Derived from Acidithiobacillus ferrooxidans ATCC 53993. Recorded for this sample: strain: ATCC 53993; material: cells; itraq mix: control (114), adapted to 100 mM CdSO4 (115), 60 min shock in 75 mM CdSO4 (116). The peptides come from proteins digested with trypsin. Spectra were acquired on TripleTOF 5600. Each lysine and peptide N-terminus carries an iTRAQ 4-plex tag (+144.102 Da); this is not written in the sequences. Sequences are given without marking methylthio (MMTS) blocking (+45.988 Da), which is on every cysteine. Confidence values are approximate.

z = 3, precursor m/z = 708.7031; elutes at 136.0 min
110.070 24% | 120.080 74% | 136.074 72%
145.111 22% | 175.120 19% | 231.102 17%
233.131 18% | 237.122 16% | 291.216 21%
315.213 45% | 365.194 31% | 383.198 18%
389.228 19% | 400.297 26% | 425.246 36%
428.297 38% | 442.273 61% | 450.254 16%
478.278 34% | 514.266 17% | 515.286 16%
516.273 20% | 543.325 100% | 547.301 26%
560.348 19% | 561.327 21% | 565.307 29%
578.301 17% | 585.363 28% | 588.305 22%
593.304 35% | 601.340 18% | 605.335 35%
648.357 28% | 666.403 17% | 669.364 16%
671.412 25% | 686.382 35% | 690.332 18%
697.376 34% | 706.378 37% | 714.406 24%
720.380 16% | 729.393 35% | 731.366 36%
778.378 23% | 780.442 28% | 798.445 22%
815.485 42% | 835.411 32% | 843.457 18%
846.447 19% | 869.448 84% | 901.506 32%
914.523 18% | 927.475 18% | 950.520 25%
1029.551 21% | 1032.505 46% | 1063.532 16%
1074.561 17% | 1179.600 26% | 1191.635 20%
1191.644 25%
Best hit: GYLDNAGFIDVETPVLTR [secure]
Calculated mass: 2123.1021 Da | Error: -6.9 ppm | Explained intensity: 27% | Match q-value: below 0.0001 | Protein's organism: Acidithiobacillus ferrooxidans | Precursor neutral mass: 2123.087 Da
Labelled peaks:
120.080 Imm-F
136.074 Imm-Y
145.111 whole tag
175.120 y1
365.194 b2
478.278 b3
515.286 y9²⁺
565.307 a4
585.363 y5
593.304 b4
690.332 b5-NH3
778.378 b6
798.445 y7-NH3
835.411 b7
914.523 y8
1029.551 y9